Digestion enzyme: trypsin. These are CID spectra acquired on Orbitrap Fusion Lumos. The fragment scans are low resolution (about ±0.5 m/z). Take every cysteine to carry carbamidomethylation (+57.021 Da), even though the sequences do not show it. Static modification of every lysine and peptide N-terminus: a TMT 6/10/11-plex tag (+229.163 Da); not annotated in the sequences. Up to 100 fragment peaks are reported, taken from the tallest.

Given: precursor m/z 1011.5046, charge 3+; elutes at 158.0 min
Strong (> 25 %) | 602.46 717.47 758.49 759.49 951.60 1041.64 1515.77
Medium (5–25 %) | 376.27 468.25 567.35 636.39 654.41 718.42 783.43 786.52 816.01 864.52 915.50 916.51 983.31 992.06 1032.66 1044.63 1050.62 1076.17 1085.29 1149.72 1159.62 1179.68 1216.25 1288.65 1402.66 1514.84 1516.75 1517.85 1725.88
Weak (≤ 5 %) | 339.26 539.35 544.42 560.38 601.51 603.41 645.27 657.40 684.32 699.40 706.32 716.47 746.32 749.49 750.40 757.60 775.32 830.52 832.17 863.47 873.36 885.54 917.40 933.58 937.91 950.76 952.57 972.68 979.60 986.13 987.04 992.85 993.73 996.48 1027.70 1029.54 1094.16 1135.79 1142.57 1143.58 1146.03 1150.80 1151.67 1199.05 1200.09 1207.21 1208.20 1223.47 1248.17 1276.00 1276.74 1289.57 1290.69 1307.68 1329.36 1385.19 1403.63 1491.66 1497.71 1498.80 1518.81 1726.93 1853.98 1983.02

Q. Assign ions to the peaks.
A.
mz,ion
376.27,y1
602.46,y3
717.47,y4
864.52,y5
951.60,y6
1050.62,y7
1179.68,y8
1307.68,y9
654.41,y9²⁺
816.01,y12²⁺
544.42,b3
657.40,b4
786.52,b5
915.50,b6
1044.63,b7
1159.62,b8
1288.65,b9
1402.66,b10
1515.77,b11
758.49,b11²⁺
1725.88,b13
863.47,b13²⁺
1853.98,b14
1983.02,b15
992.06,b15²⁺
1041.64,b16²⁺
1085.29,b17²⁺
1216.25,b19²⁺
1497.71,b11-H2O
749.49,b11-H2O²⁺
1076.17,b17-H2O²⁺
1149.72,b18-H2O²⁺
1207.21,b19-H2O²⁺
603.41,y3 M+1
718.42,y4 M+1
952.57,y6 M+1
1289.57,b9 M+1
1403.63,b10 M+1
1498.80,b11-H2O M+1
1516.75,b11 M+1
1726.93,b13 M+1

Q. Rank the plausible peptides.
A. QGELEEEDENLPIQEVSFDPEK - 99%